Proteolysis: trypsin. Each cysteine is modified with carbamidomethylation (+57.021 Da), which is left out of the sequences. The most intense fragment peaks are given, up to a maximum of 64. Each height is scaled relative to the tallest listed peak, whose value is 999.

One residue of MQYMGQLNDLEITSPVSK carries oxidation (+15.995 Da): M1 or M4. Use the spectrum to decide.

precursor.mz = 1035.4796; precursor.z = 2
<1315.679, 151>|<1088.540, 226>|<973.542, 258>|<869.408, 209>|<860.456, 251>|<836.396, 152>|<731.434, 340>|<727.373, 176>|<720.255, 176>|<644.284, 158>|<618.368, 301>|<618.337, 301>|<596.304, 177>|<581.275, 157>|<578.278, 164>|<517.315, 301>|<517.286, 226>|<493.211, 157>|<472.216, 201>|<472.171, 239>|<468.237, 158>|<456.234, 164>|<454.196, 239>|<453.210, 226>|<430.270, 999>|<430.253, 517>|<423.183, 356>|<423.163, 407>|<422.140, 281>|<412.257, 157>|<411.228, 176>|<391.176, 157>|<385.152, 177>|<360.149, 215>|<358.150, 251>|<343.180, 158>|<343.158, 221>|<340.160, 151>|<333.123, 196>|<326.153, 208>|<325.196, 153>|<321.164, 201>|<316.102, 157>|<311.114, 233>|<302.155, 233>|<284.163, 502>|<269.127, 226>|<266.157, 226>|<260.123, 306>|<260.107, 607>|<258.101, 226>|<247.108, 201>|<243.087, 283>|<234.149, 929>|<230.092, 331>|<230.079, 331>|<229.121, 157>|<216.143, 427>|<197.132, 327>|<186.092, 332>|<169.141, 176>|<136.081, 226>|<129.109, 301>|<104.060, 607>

The observation of b2 at 260.107 and b3 at 423.163 is consistent with M4 and inconsistent with M1. The site of modification is M4; the peptide is MQYM(ox)GQLNDLEITSPVSK.

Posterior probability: 0.99
Peak annotations: y2-H2O = 216.143; y2 = 234.149; b2-NH3 = 243.087; b2 = 260.107; int(M(ox)GQ) = 333.123; int(LND) = 343.158; int(DLE) = 358.150; y4-H2O = 412.257; b3 = 423.163; y4 = 430.270; int(LNDL) = 456.234; y5 = 517.286; y6 = 618.337; y7 = 731.434; y8 = 860.456; y9 = 973.542; y10 = 1088.540; y12 = 1315.679